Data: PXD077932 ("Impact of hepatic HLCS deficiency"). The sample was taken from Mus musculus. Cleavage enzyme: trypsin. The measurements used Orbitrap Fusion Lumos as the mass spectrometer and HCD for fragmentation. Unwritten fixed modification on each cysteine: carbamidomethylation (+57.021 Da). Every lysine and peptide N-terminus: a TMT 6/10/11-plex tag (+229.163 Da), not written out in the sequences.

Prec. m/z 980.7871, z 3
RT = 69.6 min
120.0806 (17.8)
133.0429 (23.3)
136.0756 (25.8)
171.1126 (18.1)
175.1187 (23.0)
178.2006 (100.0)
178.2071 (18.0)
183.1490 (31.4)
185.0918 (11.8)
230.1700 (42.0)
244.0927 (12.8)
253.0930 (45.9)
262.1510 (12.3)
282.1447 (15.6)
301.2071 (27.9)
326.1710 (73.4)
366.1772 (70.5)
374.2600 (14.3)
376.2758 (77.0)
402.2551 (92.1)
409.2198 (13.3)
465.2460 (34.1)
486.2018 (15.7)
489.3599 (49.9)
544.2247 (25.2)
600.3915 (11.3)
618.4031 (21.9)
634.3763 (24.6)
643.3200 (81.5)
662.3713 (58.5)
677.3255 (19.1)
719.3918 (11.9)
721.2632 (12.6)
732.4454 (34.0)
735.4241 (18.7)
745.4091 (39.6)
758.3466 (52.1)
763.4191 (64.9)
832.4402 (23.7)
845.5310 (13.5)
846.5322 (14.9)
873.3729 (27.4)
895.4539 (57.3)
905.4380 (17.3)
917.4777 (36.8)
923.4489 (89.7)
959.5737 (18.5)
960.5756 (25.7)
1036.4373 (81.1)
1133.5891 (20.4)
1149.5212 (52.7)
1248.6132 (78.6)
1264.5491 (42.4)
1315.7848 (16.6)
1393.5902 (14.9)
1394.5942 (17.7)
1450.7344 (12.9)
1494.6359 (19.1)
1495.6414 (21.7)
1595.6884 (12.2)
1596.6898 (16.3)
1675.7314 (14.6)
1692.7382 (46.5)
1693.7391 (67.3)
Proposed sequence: ATPYTCPLDPTTEDIYDDSFFSR [confident]
Modifications: only the fixed ones
Formula: C128[13C]4H191N28[15N]O45S
Theoretical neutral mass: 2939.3374 Da
Error: +0.7 ppm
Explained intensity: 65%
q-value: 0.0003
Ions assigned:
120.0806 (17.8) immonium F
133.0429 (23.3) immonium C(cam)
136.0756 (25.8) immonium Y
171.1126 (18.1) n/a
175.1187 (23.0) y1
178.2006 (100.0) n/a
178.2071 (18.0) n/a
183.1490 (31.4) n/a
185.0918 (11.8) n/a
230.1700 (42.0) tag ion
244.0927 (12.8) n/a
253.0930 (45.9) n/a
262.1510 (12.3) y2
282.1447 (15.6) n/a
301.2071 (27.9) b1
326.1710 (73.4) internal PLD
366.1772 (70.5) n/a
374.2600 (14.3) a2
376.2758 (77.0) n/a
402.2551 (92.1) b2
409.2198 (13.3) y3
465.2460 (34.1) n/a
486.2018 (15.7) internal CPLD
489.3599 (49.9) n/a
544.2247 (25.2) internal PTTED
600.3915 (11.3) n/a
618.4031 (21.9) n/a
634.3763 (24.6) a4
643.3200 (81.5) y5
662.3713 (58.5) b4
677.3255 (19.1) n/a
719.3918 (11.9) n/a
721.2632 (12.6) n/a
732.4454 (34.0) n/a
735.4241 (18.7) a5
745.4091 (39.6) b5-H2O
758.3466 (52.1) y6
763.4191 (64.9) b5
832.4402 (23.7) n/a
845.5310 (13.5) n/a
846.5322 (14.9) n/a
873.3729 (27.4) y7
895.4539 (57.3) a6
905.4380 (17.3) b6-H2O
917.4777 (36.8) n/a
923.4489 (89.7) b6
959.5737 (18.5) n/a
960.5756 (25.7) n/a
1036.4373 (81.1) y8
1133.5891 (20.4) b8
1149.5212 (52.7) y9
1248.6132 (78.6) b9
1264.5491 (42.4) y10
1315.7848 (16.6) n/a
1393.5902 (14.9) y11
1394.5942 (17.7) y11 M+1
1450.7344 (12.9) n/a
1494.6359 (19.1) y12
1495.6414 (21.7) y12 M+1
1595.6884 (12.2) y13
1596.6898 (16.3) y13 M+1
1675.7314 (14.6) n/a
1692.7382 (46.5) y14
1693.7391 (67.3) y14 M+1